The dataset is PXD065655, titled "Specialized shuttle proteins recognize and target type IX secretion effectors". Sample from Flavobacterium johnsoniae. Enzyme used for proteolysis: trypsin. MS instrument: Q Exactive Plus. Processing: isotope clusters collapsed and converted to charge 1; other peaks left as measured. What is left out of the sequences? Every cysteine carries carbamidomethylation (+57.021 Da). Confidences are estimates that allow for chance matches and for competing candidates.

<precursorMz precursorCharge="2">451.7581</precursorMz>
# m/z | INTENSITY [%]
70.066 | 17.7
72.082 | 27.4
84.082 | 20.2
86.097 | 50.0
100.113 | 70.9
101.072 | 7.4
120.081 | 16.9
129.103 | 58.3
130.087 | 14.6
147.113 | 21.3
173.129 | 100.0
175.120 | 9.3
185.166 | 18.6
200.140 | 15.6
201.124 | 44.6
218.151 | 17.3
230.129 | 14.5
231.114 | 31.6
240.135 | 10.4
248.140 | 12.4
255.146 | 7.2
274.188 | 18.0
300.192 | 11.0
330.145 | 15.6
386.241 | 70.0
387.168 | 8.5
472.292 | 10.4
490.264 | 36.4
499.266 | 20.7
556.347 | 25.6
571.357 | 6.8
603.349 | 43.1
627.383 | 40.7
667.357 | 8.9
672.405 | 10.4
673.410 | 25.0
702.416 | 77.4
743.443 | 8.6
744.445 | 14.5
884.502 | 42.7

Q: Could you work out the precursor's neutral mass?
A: A neutral mass of 901.502 Da follows from (m/z − 1.00728) × 2.

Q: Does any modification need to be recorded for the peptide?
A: Modifications to report: none.

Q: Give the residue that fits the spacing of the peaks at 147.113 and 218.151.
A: The difference is 71.038, which corresponds to alanine (A), residue mass 71.037.

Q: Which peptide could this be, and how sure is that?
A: QFAGLPAAK, almost certain, 99%

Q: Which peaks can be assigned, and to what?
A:
- 70.07: imm P
- 84.08: imm K-NH3
- 86.10: imm L/I
- 101.07: a(1)
- 120.08: imm F
- 129.10: y(1)-H2O
- 130.09: y(1)-NH3
- 147.11: y(1)
- 200.14: y(2)-H2O
- 201.12: y(2)-NH3
- 218.15: y(2)
- 240.14: internal-PAA
- 248.14: a(2)
- 330.15: b(3)-NH3
- 386.24: y(4)
- 387.17: b(4)-NH3
- 499.27: b(5)-H2O
- 556.35: y(6)
- 627.38: y(7)
- 667.36: b(7)-H2O